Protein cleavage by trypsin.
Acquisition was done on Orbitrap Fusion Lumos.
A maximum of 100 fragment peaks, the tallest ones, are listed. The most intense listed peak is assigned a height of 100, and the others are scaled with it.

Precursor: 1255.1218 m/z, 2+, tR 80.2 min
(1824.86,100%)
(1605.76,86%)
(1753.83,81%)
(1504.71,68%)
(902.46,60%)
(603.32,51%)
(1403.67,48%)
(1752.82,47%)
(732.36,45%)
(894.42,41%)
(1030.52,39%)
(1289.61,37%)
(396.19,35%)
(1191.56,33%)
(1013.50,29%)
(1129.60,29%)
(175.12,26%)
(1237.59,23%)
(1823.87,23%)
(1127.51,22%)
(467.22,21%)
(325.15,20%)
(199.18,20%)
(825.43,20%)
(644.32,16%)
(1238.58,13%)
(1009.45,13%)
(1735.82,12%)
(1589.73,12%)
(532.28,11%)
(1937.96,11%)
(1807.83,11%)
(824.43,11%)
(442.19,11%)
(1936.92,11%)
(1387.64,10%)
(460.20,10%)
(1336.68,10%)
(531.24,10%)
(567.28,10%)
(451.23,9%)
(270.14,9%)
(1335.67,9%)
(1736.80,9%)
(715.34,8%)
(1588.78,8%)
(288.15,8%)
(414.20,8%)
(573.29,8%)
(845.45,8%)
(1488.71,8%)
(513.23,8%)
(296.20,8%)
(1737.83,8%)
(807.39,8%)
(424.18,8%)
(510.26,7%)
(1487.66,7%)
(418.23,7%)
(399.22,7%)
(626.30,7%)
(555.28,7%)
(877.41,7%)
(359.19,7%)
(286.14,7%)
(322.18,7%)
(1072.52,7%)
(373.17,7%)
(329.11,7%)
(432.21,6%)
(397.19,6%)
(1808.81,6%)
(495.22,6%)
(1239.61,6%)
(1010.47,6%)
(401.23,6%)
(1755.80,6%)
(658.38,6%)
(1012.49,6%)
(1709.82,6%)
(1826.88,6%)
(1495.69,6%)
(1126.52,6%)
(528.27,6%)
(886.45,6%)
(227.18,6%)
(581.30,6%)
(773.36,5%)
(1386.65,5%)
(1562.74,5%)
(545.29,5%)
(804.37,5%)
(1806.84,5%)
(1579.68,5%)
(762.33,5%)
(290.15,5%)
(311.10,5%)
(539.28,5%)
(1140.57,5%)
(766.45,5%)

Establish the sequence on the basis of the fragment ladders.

A precursor at m/z 1255.1218 with charge 2+ means a neutral mass of 2508.229 Da.

Series: y; read from: C-terminus; start: water plus a proton (19.018):
y1 175.12: +156.10 = R
y2 290.15: +115.03 = D
y3 418.23: +128.08 = K
y4 532.28: +114.05 = N
y5 603.32: +71.04 = A
y6 732.36: +129.04 = E
y7 845.45: +113.09 = L/I
y8 902.46: +57.01 = G
y9 1030.52: +128.06 = Q
y10 1129.60: +99.08 = V
y11 1289.61: +160.01 = C(+57.02)
y12 1403.67: +114.06 = N
y13 1504.71: +101.04 = T
y14 1605.76: +101.05 = T
y15 1752.82: +147.06 = F
y16 1823.87: +71.05 = A
Gap between the last y ion and the whole peptide (MH+): 685.37 = an open gap

b-ion ladder, read starting at the N-terminus, from a single proton (1.007):
b2 227.18: +226.17 = a mass that would fit L/I + L/I
b4 399.22: +172.04 = a gap that may be D + G (this step gives no order)
b6 573.29: +174.07 = a mass that would fit S + S

b 573.29 plus y 1823.87 differs from the neutral mass plus two protons by 113.08 = L/I

That gives [226.17][172.04][174.07]LAFTTNC(cam)VQGLEANKDR; these steps do not settle the rest. Read L as L or I.

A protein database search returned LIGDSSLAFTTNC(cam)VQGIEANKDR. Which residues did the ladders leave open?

226.17 Da is LI, whose residues add up to 226.168.
172.04 Da is GD, whose residues add up to 172.048.
174.07 Da is SS, whose residues add up to 174.064.
Peptide mass: 2508.228 Da (calculated).

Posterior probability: 99%
Peak assignments: 1605.76 is y14; 1753.83 is y15 iso1; 1504.71 is y13; 902.46 is y8; 603.32 is y5; 1403.67 is y12; 1752.82 is y15; 732.36 is y6; 1030.52 is y9; 1289.61 is y11; 1013.50 is y9-NH3; 1129.60 is y10; 175.12 is y1; 1823.87 is y16; 199.18 is a2; 1735.82 is y15-NH3; 1589.73 is b15-H2O; 532.28 is y4; 270.14 is int SSL-H2O; 715.34 is y6-NH3; 288.15 is int SSL; 573.29 is b6; 845.45 is y7; 1487.66 is y13-NH3; 418.23 is y3; 399.22 is b4; 555.28 is b6-H2O; 359.19 is int SSLA; 286.14 is int IGD; 373.17 is int IGDS; 1012.49 is y18 2+; 227.18 is b2; 1386.65 is y12-NH3; 1806.84 is y16-NH3; 290.15 is y2